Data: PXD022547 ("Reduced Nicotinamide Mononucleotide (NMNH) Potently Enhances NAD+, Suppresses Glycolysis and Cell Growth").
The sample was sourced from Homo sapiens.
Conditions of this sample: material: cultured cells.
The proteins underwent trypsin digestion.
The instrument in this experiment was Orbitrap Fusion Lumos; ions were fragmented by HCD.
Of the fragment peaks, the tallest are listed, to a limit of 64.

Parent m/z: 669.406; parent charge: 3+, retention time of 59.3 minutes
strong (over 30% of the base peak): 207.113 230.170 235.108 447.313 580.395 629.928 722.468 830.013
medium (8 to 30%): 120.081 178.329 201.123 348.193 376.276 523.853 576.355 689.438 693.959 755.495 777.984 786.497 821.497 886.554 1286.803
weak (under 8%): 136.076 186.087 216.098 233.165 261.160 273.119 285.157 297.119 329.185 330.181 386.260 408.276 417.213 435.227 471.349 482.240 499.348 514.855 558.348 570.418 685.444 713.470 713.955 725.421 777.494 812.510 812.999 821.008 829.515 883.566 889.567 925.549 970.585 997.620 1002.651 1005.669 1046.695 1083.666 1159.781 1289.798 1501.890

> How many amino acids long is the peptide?
14 amino acid residues.

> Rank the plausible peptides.
SFLSQGQVLK(+229.16)LEAK(+229.16) (high, 99%)

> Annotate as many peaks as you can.
a2 207.113
y9(2+) 722.468
y11(2+) 830.013
y6(2+) 580.395
b2 235.108
y7(2+) 629.928
y2 447.313
whole tag 230.170
y4 689.438
y3 576.355
y5(2+) 523.853
y10(2+) 786.497
y1 376.276
y12(2+) 886.554
y10-NH3(2+) 777.984
y8(2+) 693.959
imm F 120.081
b3 348.193
int LS 201.123
y11-NH3(2+) 821.497
int VLK(+229.16) 570.418
y9-H2O(2+) 713.470
int SQ 216.098
int LK(+229.16) 471.349
b4 435.227
y6 1159.781
y11-H2O(2+) 821.008
y8-NH3(2+) 685.444
y5 1046.695
int QG 186.087
y9-NH3(2+) 713.955
int FL-CO 233.165
y10-H2O(2+) 777.494
int GQV 285.157
int SQG 273.119
y3-H2O 558.348
b4-H2O 417.213
int FL 261.160
b3-H2O 330.181

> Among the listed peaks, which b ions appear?
b2, b3 and b4.

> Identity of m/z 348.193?
The ion b3 accounts for m/z 348.193: the first 3 residues (SFL), charge 1+.